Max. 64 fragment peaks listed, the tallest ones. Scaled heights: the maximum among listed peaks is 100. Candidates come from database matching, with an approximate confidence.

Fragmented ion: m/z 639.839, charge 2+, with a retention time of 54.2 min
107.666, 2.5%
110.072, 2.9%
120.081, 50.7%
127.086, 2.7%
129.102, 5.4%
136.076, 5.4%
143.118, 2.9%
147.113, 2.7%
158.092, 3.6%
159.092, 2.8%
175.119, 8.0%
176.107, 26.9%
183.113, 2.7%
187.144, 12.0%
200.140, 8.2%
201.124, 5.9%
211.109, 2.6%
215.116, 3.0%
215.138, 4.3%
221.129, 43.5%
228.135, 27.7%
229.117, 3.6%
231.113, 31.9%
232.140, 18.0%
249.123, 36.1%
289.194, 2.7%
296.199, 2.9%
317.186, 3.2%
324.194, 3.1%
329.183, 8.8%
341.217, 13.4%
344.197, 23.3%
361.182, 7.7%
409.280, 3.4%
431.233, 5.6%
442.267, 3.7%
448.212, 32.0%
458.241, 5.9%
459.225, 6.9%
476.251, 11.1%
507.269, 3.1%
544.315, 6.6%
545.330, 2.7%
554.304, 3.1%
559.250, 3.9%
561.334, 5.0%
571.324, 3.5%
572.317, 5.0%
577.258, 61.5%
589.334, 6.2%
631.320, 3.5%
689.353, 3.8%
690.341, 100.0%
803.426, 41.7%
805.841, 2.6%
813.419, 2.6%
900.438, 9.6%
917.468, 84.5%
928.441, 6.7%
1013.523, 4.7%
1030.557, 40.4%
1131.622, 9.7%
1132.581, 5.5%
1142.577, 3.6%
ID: FTINLLESQ[Deamidated]GR
Match probability: 99%
Elemental formula: C56H91N15O19; Intensity explained: 83%; From protein: DUF7467 domain-containing protein (CAUS1442_LOCUS3012, A0A7R9WPN3); Protein positions: 208-218; Organism: Craspedostauros australis; Neutral mass: 1277.663 Da
Peak identities: 175.119 y1+ | 232.140 y2+ | 361.182 y3+ | 448.212 y4+ | 577.258 y5+ | 690.341 y6+ | 803.426 y7+ | 917.468 y8+ | 1030.557 y9+ | 249.123 b2+ | 476.251 b4+ | 589.334 b5+ | 158.092 y1-NH3+ | 215.116 y2-NH3+ | 559.250 y5-H2O+ | 900.438 y8-NH3+ | 1013.523 y9-NH3+ | 507.269 y9-NH3++ | 231.113 b2-H2O+ | 344.197 b3-H2O+ | 458.241 b4-H2O+ | 459.225 b4-NH3+ | 571.324 b5-H2O+ | 221.129 a2+ | 631.320 parent-NH3++ | 187.144 int TI-CO | 200.140 int IN-CO | 215.138 int TI | 228.135 int IN | 329.183 int TIN | 341.217 int INL | 442.267 int TINL | 120.081 immonium F

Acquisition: Sample from Craspedostauros australis. Proteomic characterization of frustule associated components (FACs) from the fouling diatom Craspedostauros australis, to identify the polypeptide (caFAP1) that forms the cell wall coating. Anion-exchange purified FACs were analysed as gel bands, and the whole urea/DTT cell wall extract was analysed in gel pieces. Sample details: material: frustule (cell wall) extract. Proteins were proteolysed with trypsin. Measured on Q Exactive HF.